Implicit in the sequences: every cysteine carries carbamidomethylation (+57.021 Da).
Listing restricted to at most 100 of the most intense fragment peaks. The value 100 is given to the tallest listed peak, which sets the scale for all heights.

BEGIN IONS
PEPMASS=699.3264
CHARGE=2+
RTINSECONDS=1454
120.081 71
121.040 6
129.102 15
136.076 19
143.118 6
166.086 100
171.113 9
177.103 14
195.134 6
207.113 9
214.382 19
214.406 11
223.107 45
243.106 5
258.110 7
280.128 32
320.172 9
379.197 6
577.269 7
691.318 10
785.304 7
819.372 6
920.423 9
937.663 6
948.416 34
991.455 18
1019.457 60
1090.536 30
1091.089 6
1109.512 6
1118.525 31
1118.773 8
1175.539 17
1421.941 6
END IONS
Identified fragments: 166.086 is y_1+; 120.081 is imm. F; 1019.457 is b_8+; 223.107 is y_2+; 948.416 is b_7+; 280.128 is y_3+; 1118.525 is b_9+; 136.076 is imm. Y; 991.455 is a_8+; 1175.539 is b_10+; 691.318 is b_5+; 320.172 is b_2+; 920.423 is a_7+; 171.113 is int. AV; 577.269 is b_4+; 258.110 is int. QE; 143.118 is int. AV-CO; 379.197 is y_4+; 819.372 is b_6+; 243.106 is int. NQ
Best match: YRQENQEAVGGF (0.99)
PTMs: none | Calculated monoisotopic mass: 1396.6371 Da | Precursor error: +0.8 ppm | Explained intensity: 77% | Backbone bonds with an ion: 9 of 11 | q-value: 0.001 | Source protein: Protein NipSnap homolog 1 (NIPSNAP1, Q9BPW8) | Species: Homo sapiens | Specificity: one end was not made by the enzyme | Residues the ladder does not order: Y1-R2, Q3-E4

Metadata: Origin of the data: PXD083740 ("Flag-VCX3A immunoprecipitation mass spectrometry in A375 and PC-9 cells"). Sample species: Homo sapiens. Recorded for this sample: material: nuclear extract; genotype: doxycycline-inducible 3xFlag-VCX3A; extract: anti-Flag immunoprecipitate. Digestion: trypsin. Peptides were fragmented with HCD and the spectra were recorded on Q Exactive HF.